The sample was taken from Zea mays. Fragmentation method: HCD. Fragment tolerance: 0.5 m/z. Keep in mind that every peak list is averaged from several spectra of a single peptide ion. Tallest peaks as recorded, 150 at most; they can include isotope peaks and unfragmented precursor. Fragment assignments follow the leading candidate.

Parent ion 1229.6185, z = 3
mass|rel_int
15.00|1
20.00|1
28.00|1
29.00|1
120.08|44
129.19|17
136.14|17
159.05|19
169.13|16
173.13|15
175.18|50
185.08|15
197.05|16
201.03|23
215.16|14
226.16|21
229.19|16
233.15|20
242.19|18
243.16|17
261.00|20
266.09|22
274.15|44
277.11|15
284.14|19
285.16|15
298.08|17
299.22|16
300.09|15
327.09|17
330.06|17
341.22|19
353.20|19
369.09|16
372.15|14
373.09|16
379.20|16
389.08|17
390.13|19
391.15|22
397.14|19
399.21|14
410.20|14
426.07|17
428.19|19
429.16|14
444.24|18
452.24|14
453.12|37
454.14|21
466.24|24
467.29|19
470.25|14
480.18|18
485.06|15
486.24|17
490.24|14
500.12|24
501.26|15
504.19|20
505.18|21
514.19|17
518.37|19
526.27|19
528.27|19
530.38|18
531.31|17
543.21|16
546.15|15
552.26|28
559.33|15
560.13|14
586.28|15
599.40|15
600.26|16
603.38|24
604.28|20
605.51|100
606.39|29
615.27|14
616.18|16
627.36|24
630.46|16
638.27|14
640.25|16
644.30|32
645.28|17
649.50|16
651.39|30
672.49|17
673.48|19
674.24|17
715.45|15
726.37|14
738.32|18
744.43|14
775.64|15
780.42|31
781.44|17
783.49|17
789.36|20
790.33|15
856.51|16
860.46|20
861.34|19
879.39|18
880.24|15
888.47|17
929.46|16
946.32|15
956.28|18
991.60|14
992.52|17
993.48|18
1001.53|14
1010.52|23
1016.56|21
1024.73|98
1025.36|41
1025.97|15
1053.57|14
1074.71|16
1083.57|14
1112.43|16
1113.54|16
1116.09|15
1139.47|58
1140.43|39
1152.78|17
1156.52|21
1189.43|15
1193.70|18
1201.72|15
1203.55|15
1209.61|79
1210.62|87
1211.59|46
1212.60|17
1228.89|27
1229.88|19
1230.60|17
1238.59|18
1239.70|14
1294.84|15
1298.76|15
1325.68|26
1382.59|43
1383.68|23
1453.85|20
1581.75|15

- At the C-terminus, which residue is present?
  It is arginine (R).

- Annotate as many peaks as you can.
  175.18 [y1 +R] | 453.12 [y3 +YD] | 552.26 [y4 +V] | 651.39 [y5 +V] | 780.42 [y6 +E] | 879.39 [y7 +V] | 1010.52 [y8 +M] | 1139.47 [y9 +E] | 1238.59 [y10 +V] | 1325.68 [y11 +S] | 1382.59 [y12 +G] | 1453.85 [y13 +A] | 1581.75 [y14 +Q] | 261.00 [b2 +LF] | 644.30 [b6] | 888.47 [b8 +PF] | 1074.71 [b10 +SV] | 1053.57 [b20++] | 992.52 [y8-H2O] | 399.21 [b4-H2O] | 627.36 [b6-NH3] | 233.15 [a2] | 120.08 [F immonium] | 136.14 [Y immonium] | 645.28 [b6 isotope] | 781.44 [y6 isotope] | 1140.43 [y9 isotope] | 1239.70 [y10 isotope] | 1383.68 [y12 isotope]

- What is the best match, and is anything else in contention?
  LFVGNLPFSVDSAQLAGLFEQAGSVEMVEVVYDR (0.99)

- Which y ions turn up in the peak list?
  y1, y3, y4, y5, y6, y7, y8, y9, y10, y11, y12, y13 and y14.

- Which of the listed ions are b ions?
  b2, b6, b8, b10 and b20.